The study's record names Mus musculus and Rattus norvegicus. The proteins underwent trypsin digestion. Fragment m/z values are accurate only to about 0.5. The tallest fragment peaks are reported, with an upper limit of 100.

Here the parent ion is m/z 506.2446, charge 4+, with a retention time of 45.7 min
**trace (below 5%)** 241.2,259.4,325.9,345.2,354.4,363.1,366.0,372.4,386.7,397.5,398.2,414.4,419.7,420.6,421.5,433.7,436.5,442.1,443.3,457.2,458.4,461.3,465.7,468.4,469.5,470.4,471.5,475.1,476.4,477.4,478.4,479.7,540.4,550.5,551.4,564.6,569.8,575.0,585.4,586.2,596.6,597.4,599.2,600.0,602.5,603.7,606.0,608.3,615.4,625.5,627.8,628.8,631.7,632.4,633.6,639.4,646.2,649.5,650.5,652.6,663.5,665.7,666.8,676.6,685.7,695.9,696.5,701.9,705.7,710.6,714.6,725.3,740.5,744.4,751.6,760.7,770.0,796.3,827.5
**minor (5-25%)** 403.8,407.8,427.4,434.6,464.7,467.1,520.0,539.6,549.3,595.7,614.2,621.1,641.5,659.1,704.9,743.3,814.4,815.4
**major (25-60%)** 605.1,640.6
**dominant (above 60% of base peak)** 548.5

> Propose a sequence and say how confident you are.
HSEMEEAIGTVKDKYER [0.99]

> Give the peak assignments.
403.8 (y(10)+++), 539.6 (y(9)-H2O++), 548.5 (y(9)++), 605.1 (y(10)++), 614.2 (b(5)), 615.4 (b(5) 13C), 640.6 (y(11)++), 743.3 (b(6)), 744.4 (b(6) 13C), 814.4 (b(7)), 815.4 (b(7) 13C)

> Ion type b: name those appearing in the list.
b5, b6 and b7.

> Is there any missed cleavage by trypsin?
2 missed, following K12 and K14.

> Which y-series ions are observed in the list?
y9, y10 and y11.

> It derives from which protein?
Serine/threonine-protein kinase MRCK beta (Cdc42bpb, Q7TT50, Mus musculus), residues 748 to 764.